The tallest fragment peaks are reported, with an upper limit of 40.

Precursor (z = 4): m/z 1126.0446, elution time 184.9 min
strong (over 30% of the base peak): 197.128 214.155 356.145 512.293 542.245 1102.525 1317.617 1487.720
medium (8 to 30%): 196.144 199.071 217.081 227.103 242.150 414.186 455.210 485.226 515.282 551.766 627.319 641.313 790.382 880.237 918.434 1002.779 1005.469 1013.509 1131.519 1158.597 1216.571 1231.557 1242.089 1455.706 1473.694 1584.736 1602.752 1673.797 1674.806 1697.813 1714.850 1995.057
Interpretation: QIASEWFERPIDELPEEVSWGLSEWGITNPSQYDSLHR, 0.90
Modifications: none | Molecular formula: C203H294N52O65 | Precursor mass error: +4.3 ppm | Matched intensity: 71% | Protein's organism: Chlorobaculum tepidum | Stretches of unproven order: Q1-I2, A3-L14, P15-E24, G26-I27, S35-R38
Assigned peaks: 199.071 -> int SE-H2O, 214.155 -> a2, 217.081 -> int SE, 227.103 -> int PE, 242.150 -> b2, 356.145 -> int PEE, 455.210 -> int PIDE, 512.293 -> y4, 542.245 -> int PEEVS, 551.766 -> y9++, 627.319 -> y5, 790.382 -> y6, 918.434 -> y7, 1005.469 -> y8, 1102.525 -> y9, 1216.571 -> y10, 1317.617 -> y11, 1487.720 -> y13, 1584.736 -> b13-NH3, 1673.797 -> y14, 1674.806 -> y14 isotope, 1697.813 -> b14-NH3, 1714.850 -> b14

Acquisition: Sample origin: Chlorobaculum tepidum TLS. Conditions of this sample: material: whole cell lysate; time: 20 hours post incubation. Digestion was done with trypsin. For these spectra the fragmentation method was HCD.